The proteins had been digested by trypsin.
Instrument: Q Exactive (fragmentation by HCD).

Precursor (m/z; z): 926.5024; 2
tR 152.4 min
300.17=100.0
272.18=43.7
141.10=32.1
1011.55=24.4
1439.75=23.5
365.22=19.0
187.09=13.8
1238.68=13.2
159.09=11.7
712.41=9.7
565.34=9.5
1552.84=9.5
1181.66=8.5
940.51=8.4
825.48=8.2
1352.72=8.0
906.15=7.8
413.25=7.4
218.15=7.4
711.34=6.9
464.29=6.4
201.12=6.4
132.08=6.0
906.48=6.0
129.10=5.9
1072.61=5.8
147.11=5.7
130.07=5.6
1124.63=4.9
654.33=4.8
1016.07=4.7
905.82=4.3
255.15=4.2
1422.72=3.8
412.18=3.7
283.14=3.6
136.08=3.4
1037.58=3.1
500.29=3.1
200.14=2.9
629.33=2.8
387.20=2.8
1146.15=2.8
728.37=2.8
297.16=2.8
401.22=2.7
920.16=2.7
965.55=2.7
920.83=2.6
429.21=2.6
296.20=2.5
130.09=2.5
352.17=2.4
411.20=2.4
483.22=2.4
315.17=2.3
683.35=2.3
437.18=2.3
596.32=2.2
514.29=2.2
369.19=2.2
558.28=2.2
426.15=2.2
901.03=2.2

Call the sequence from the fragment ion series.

The neutral mass is 1850.990 Da for the 2+ precursor at m/z 926.5024.

Beginning at water plus a proton (19.018), read the y ions from the C-terminus:
y1 147.11: +128.09 = K
y2 218.15: +71.04 = A
y3 365.22: +147.07 = F
y4 464.29: +99.07 = V
y5 565.34: +101.05 = T
y6 712.41: +147.07 = F
y7 825.48: +113.07 = L/I
y8 940.51: +115.03 = D
y9 1011.55: +71.04 = A
y10 1124.63: +113.08 = L/I
y11 1181.66: +57.03 = G
y12 1238.68: +57.02 = G
y13 1352.72: +114.04 = N
y14 1439.75: +87.03 = S
y15 1552.84: +113.09 = L/I
What remains between the final y ion and the whole peptide (MH+)? 299.16 = a mass that would fit L/I + W

From the N-terminus, the b series, with one proton (1.007) as its origin:
b2 300.17: +299.16 = a mass that would fit L/I + W
b3 413.25: +113.08 = L/I
b4 500.29: +87.04 = S
b 728.37: +228.08 = a mass that would fit M + P, or N + N

What the steps support is [299.16 Da]LSNGGLADLFTVFAK; they leave the rest open. I and L are not distinguished.

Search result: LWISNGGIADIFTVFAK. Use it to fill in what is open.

Gap 299.16 -> LW (299.163)
Its calculated mass is 1850.993 Da, and the precursor gives 1850.990.

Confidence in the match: 0.98
Assignments: b(2) (300.17); a(2) (272.18); y(9) (1011.55); y(14) (1439.75); y(3) (365.22); y(12) (1238.68); immonium W (159.09); y(6) (712.41); y(5) (565.34); y(15) (1552.84); y(11) (1181.66); y(8) (940.51); y(7) (825.48); y(13) (1352.72); b(3) (413.25); y(2) (218.15); b(7)-NH3 (711.34); y(4) (464.29); y(2)-NH3 (201.12); y(1)-H2O (129.10); y(1) (147.11); y(10) (1124.63); b(6)-NH3 (654.33); y(14)-NH3 (1422.72); b(4) (500.29); y(2)-H2O (200.14); int. WIS (387.20); b(7) (728.37); int. ISN-H2O (297.16); y(1)-NH3 (130.09); int. ISN (315.17); b(5)-H2O (596.32); int. WIS-H2O (369.19)